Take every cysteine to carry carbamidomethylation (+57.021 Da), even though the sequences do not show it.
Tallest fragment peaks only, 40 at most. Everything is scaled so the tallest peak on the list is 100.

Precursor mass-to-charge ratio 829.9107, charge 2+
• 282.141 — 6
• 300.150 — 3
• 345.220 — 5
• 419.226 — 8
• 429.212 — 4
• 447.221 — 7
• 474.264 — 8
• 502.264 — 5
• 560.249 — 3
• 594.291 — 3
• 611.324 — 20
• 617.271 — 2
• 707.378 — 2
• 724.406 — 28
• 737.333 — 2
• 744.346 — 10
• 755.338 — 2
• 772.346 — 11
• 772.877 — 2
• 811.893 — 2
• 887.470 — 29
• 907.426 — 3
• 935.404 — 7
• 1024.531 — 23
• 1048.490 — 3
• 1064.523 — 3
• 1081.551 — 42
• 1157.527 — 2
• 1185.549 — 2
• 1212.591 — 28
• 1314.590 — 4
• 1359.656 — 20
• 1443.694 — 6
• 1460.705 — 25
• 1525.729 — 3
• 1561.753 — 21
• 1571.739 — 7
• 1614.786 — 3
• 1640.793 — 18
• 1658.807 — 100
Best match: PTTFMGHYLHEVAR (prob. 0.99)
Molecular formula: C75H111N21O20S | Monoisotopic mass: 1657.8035 Da | Precursor error: +2.0 ppm | Cleavages seen: 11 of 13 | Protein: Albumin (Alb, P07724) | Location: 155-168 | Species: Mus musculus | Precursor neutral mass: 1657.807 Da | Specificity: one end was not made by the enzyme | Order not shown by the fragments: V12-R14
Peak labels: 282.141 = b3-H2O; 300.150 = b3; 345.220 = y3; 419.226 = a4; 429.212 = b4-H2O; 447.221 = b4; 474.264 = y4; 560.249 = b5-H2O; 594.291 = y5-NH3; 611.324 = y5; 617.271 = b6-H2O; 707.378 = y6-NH3; 724.406 = y6; 744.346 = a7; 772.346 = b7; 887.470 = y7; 935.404 = b8; 1024.531 = y8; 1048.490 = b9; 1064.523 = y9-NH3; 1081.551 = y9; 1185.549 = b10; 1212.591 = y10; 1314.590 = b11; 1359.656 = y11; 1460.705 = y12; 1561.753 = y13; 1658.807 = precursor

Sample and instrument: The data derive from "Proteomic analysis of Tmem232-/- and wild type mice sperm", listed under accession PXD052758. Taxon: Mus musculus. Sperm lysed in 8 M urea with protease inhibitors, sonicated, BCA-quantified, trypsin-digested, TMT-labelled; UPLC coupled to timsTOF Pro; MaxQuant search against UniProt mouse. The sample: material: sperm from caudal epididymis; time: 8 weeks old; multiplexed genotypes: Tmem232 knockout and wild type. The peptides come from proteins digested with trypsin. Instrument used: timsTOF Pro. Peaks come from MaxQuant's processed lists, in which most multiply charged fragments are given as 1+.